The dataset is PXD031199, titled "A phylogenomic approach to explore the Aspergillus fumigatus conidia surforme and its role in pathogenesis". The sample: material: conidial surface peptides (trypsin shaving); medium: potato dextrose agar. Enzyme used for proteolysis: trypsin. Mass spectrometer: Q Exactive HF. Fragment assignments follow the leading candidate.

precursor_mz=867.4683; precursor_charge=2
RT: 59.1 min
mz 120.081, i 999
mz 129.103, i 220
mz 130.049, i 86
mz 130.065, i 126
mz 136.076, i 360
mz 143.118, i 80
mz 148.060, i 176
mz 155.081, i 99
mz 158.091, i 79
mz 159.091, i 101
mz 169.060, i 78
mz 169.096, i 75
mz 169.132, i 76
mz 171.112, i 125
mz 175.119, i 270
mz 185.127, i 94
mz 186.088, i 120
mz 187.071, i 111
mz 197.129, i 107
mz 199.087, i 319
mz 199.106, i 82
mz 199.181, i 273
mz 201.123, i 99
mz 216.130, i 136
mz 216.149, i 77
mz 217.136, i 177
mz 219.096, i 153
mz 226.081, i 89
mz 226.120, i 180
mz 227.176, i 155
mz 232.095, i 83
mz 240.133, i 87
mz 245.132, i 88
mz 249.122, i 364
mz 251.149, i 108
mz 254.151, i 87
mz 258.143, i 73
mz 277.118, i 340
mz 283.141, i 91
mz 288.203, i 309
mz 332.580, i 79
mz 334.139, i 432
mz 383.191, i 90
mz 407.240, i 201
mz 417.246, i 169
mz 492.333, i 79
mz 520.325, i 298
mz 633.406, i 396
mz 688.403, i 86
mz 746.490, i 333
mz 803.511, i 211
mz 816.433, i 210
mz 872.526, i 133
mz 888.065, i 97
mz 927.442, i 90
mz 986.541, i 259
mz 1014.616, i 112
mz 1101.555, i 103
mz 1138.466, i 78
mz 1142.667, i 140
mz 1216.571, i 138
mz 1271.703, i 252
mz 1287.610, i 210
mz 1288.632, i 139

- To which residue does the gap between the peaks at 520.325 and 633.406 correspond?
  The spacing of 113.081 matches leucine or isoleucine (L/I), whose residue mass is 113.084.

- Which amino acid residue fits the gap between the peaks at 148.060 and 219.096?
  Observed difference: 71.036. Matching residue: alanine (A). Residue mass: 71.037.

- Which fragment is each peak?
  y1 +E	148.060
y2 +A	219.096
b2 +IL	227.176
b5 +GVH	520.325
b6 +I	633.406
b7 +I	746.490
b8 +G	803.511
b10 +PN	1014.616
b12 +AG	1142.667
b13 +E	1271.703
y1-H2O	130.049
a2	199.181
int PNA	283.141
int LGVH	407.240

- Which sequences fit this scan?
  ILGVHIIGPNAGEMIAE
Confidence: firm

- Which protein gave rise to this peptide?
  Dihydrolipoyl dehydrogenase (An07g06840, A0A254UGC9, Aspergillus niger), residues 456 to 472 (shared; other genes: 5).

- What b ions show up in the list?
  b2, b5, b6, b7, b8, b10, b12 and b13.